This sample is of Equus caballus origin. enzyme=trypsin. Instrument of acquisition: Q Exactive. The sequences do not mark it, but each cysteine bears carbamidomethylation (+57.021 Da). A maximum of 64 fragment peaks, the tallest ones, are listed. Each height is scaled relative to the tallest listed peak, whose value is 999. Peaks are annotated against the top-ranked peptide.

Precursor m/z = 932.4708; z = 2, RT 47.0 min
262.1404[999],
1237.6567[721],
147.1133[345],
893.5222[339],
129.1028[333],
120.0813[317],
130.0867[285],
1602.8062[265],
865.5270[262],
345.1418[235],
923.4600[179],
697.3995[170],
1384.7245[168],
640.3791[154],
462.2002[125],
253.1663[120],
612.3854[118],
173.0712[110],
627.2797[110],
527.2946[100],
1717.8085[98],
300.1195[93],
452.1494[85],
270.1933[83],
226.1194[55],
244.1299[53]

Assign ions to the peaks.
147.11 [y1 +K]; 262.14 [y2 +D]; 627.28 [y4 +FW[+31.9898]]; 270.19 [b2 +LR]; 527.29 [b4 +EQ]; 640.38 [b5 +L]; 697.40 [b6 +G]; 893.52 [b8 +PV]; 1237.66 [b11 +TQD]; 1384.72 [b12 +F]; 1602.81 [b13 +W[+31.9898]]; 1717.81 [b14 +D]; 129.10 [y1-H2O]; 130.09 [y1-NH3]; 244.13 [y2-H2O]; 462.20 [y3-H2O]; 253.17 [b2-NH3]; 612.39 [a5]; 865.53 [a8]; 923.46 [parent-H2O^2]; 345.14 [int TQD]; 120.08 [imm F]

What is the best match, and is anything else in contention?
LREQLGPVTQDFW[+31.9898]DK, fairly confident